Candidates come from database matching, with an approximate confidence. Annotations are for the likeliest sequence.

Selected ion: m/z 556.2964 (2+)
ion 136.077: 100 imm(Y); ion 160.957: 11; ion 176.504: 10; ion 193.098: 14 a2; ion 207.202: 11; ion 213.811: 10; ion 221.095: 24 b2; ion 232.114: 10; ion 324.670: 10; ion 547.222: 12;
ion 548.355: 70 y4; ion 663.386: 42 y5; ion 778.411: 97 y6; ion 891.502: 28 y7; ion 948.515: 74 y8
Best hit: YGIDDLRLF
Conf.: confident, 99%
Modified residues: none | Chemical formula: C52H78N12O15 | Theoretical neutral mass: 1110.5710 Da | Share of listed intensity explained: 86% | Backbone bonds with an ion: 5 of 8 | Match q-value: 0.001 | Measured neutral mass: 1110.578 Da | Termini: one end was not made by the enzyme | Stretches of unproven order: L6-F9

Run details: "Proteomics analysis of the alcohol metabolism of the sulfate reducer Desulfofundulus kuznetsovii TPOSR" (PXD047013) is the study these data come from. Sample from Desulfofundulus sp. TPOSR. The sample was digested using trypsin. Note that the data were acquired on Orbitrap Exploris 480 with HCD fragmentation.